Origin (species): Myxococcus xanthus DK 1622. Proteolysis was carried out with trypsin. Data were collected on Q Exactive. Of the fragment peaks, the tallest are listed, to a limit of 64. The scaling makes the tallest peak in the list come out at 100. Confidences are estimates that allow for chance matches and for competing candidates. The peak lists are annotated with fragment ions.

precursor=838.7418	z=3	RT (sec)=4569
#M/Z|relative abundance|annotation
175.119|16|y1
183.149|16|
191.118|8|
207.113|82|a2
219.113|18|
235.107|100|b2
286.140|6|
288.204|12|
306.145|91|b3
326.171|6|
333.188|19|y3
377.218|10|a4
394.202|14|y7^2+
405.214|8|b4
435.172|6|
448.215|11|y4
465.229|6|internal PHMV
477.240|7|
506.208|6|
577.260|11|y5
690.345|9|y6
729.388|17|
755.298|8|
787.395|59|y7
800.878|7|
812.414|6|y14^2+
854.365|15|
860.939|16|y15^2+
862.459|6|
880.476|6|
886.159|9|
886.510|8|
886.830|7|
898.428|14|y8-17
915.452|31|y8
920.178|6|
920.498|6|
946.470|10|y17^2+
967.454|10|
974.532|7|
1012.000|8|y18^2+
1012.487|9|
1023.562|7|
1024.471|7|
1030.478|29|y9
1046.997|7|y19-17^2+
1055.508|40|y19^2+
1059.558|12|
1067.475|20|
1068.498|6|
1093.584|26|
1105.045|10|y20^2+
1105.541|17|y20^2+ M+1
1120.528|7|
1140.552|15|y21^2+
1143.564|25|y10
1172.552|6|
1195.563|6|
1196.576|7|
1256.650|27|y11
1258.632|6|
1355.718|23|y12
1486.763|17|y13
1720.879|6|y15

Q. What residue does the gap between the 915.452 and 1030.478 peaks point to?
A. The interval measures 115.026 and matches aspartate (D), residue mass 115.027.

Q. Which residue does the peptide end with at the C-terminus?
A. Arginine, symbol R.

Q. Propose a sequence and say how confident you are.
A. AYAVSMGNPHMVLLDQPLEDASR
Probability correct: 0.99
Next best: none

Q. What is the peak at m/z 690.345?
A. Peak m/z 690.345 -> y6: the last 6 residues (LEDASR), charge 1+.

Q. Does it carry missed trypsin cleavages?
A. No site was missed.

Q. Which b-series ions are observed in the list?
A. b2, b3 and b4.